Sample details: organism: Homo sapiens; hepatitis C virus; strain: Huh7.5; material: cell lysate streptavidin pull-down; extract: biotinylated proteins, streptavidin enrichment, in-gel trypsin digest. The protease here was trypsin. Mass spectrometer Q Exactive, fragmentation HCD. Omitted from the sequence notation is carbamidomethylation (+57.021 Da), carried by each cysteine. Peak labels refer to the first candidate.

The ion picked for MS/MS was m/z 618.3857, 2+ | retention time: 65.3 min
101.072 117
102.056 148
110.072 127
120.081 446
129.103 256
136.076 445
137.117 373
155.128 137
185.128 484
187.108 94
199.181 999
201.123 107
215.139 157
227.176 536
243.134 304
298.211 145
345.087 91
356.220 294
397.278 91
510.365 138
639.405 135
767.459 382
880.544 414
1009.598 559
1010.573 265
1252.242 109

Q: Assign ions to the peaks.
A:
m/z 185.128: y1
m/z 298.211: y2
m/z 397.278: y3
m/z 510.365: y4
m/z 639.405: y5
m/z 767.459: y6
m/z 880.544: y7
m/z 1009.598: y8
m/z 227.176: b2
m/z 356.220: b3
m/z 199.181: a2
m/z 215.139: internal LE-CO
m/z 243.134: internal LE
m/z 101.072: imm. Q
m/z 102.056: imm. E

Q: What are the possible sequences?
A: LLELQELVLR[Label:13C(6)15N(4)], 99%